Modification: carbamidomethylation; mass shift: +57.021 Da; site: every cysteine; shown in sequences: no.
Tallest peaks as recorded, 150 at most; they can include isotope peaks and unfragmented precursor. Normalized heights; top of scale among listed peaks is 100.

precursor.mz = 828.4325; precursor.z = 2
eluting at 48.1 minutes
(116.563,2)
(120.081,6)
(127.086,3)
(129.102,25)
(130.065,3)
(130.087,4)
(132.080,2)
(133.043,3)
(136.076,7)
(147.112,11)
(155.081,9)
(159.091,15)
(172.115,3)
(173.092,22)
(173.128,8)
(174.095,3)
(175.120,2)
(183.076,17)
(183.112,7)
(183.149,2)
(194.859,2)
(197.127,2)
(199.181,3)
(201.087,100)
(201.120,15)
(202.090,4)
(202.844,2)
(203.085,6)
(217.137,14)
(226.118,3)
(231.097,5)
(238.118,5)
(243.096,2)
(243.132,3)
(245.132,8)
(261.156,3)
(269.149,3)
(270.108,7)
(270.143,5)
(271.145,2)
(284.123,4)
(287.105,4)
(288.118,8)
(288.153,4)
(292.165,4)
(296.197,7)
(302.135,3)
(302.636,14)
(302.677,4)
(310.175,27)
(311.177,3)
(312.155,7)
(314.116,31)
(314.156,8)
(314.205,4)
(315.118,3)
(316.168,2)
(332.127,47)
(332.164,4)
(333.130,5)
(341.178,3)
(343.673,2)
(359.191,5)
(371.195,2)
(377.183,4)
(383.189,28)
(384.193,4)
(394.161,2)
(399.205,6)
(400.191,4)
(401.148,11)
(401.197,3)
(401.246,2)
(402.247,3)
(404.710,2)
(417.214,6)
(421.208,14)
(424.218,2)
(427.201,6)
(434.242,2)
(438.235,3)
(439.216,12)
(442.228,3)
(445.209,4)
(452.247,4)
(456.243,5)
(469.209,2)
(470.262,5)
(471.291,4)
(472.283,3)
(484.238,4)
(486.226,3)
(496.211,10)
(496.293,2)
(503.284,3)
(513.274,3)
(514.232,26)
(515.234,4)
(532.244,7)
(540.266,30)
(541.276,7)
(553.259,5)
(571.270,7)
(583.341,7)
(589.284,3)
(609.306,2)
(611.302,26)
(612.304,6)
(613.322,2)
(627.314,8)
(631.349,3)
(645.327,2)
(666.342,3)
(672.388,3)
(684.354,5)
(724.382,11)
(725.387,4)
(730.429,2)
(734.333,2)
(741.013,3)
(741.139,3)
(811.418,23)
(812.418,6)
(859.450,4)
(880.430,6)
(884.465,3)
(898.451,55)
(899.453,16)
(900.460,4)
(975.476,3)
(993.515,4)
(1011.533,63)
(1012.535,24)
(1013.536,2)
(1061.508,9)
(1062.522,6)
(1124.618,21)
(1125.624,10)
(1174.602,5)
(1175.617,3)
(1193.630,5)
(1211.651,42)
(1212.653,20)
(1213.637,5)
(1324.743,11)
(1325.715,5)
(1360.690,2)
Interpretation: EAMLSIISSLATEYK
How sure: 99%
PTMs: none; Molecular formula: C73H122N16O25S; Calculated mass: 1654.8488 Da; Matched intensity: 68%; Bond coverage: 13 of 14; Source protein: Sj ts4 protein (EmuJ_000393000, A0A068XWY5); Protein's organism: Echinococcus multilocularis; Order not shown by the fragments: E1-A2
Fragment matches: y1-H2O 129.102, y1-NH3 130.087, imm(Y) 136.076, y1 147.112, a2 173.092, a2+i 174.095, b2-H2O 183.076, b2 201.087, b2+i 202.090, int(AM) 203.085, int(ML-CO) 217.137, int(TE) 231.097, int(ML) 245.132, int(ISS-H2O) 270.143, int(ATE-H2O) 284.123, int(ISS) 288.153, y2-H2O 292.165, int(LSI-H2O) 296.197, int(ATE) 302.135, y2 310.175, y2+i 311.177, b3-H2O 314.116, int(LSI) 314.205, b3-H2O+i 315.118, int(AML) 316.168, b3 332.127, int(MLS) 332.164, b3+i 333.130, int(SSLA) 359.191, int(TEY) 394.161, a4 417.214, y3-H2O 421.208, b4-H2O 427.201, y3 439.216, b4 445.209, b5-H2O 514.232, b5-H2O+i 515.234, b5 532.244, y4 540.266, y5 611.302, y5+i 612.304, b6-H2O 627.314, b6 645.327, y6 724.382, y6+i 725.387, y7 811.418, y7+i 812.418, y8 898.451, y8+i 899.453, y8+2i 900.460, y9-H2O 993.515, y9 1011.533, y9+i 1012.535, y9+2i 1013.536, y10 1124.618, y10+i 1125.624, y11-H2O 1193.630, y11 1211.651, y11+i 1212.653, y12 1324.743
Further peaks fit a co-eluting peptide: ELCTEYNVLWISDEVQTGLGR/3 at m/z 828.07, with y1 175.120, b2 243.132, y4 402.247, y6 631.349, y11 1174.602, y12 1360.690

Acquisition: Biological source: Echinococcus multilocularis. Conditions of this sample: material: metacestode vesicle tissue; method: nanoLC C18, Q Exactive, data-dependent label-free. Proteins were proteolysed with trypsin. Precursor fragmentation: HCD.